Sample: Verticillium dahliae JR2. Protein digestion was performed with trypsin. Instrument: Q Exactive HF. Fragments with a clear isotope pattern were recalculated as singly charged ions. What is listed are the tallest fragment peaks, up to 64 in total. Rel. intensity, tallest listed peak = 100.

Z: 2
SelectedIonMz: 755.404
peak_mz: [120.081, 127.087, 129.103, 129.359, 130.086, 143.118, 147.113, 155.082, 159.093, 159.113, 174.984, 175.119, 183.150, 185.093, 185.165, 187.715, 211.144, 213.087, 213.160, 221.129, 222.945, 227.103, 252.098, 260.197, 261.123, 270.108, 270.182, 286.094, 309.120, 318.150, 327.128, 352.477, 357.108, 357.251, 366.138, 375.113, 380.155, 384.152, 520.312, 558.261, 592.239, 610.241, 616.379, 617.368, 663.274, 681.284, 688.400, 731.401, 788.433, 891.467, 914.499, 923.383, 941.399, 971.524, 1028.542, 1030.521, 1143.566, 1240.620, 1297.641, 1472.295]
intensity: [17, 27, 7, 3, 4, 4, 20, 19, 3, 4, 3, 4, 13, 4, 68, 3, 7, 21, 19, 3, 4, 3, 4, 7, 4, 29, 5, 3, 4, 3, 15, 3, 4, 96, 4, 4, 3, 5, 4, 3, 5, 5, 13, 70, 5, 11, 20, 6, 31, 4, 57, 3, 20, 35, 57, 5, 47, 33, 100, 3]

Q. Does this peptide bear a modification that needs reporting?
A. None.

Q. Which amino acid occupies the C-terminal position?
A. Lysine, written K.

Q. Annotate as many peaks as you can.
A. 147.113: y1 +K | 260.197: y2 +L | 357.251: y3 +P | 520.312: y4 +Y | 617.368: y5 +P | 688.400: y6 +A | 914.499: y8 +PE | 971.524: y9 +G | 1028.542: y10 +G | 1143.566: y11 +D | 1240.620: y12 +P | 1297.641: y13 +G | 213.160: b2 +IV | 270.182: b3 +G | 129.103: y1-H2O | 130.086: y1-NH3 | 185.165: a2 | 127.087: GP-CO internal | 155.082: GP internal | 183.150: PL-CO internal | 185.093: PD-CO internal | 211.144: PL internal | 213.087: PD internal | 227.103: PE internal | 261.123: PY internal | 270.108: GPD internal | 327.128: GPDG internal

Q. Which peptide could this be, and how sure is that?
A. IVGPDGGPEAPYPLK [0.99]

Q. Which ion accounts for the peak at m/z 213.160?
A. The annotation at m/z 213.160 is b2, which stands for the first 2 residues (IV), charge 1+.

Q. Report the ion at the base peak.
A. It is y13 at m/z 1297.641: the last 13 residues (GPDGGPEAPYPLK), charge 1+.

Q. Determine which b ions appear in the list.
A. b2 and b3.

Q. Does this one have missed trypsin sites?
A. It has none.